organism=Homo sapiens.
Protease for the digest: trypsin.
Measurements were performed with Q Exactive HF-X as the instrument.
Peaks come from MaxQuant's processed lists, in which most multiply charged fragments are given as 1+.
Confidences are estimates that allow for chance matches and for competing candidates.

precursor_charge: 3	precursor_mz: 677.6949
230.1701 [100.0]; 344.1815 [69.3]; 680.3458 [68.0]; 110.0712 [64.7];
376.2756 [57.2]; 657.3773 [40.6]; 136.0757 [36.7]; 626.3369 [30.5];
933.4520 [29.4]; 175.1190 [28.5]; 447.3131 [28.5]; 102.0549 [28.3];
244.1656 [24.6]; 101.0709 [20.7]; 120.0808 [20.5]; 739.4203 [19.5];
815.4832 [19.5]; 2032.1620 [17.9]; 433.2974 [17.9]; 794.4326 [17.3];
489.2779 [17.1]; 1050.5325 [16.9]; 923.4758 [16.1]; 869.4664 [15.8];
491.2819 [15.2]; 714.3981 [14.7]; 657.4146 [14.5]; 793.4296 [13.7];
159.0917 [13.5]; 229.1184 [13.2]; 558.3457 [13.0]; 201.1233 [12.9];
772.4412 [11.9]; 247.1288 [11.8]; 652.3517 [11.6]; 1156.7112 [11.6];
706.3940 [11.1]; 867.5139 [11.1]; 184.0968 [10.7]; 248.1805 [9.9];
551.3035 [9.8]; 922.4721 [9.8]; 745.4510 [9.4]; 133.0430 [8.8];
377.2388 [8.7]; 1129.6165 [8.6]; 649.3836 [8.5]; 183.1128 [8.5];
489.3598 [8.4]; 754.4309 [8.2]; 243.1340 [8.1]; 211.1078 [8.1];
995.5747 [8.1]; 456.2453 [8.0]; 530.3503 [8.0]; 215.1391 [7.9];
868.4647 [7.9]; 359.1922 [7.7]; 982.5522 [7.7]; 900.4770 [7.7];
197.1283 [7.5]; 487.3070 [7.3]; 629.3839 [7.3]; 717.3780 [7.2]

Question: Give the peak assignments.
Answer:
175.1190 y1+
489.2779 y4+
626.3369 y5+
739.4203 y6+
868.4647 y7+
491.2819 y8++
377.2388 b1+
551.3035 b3+
680.3458 b4+
793.4296 b5+
922.4721 b6+
1050.5325 b7+
652.3517 a4+
101.0709 immonium Q
102.0549 immonium E
110.0712 immonium H
120.0808 immonium F
230.1701 intact tag

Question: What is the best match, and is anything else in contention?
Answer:
  (+229.16)-FSSELEQIELHNSIR | confident, 99%

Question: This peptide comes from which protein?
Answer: Translation machinery-associated protein 16 (TMA16, Q96EY4), residues 85 to 99.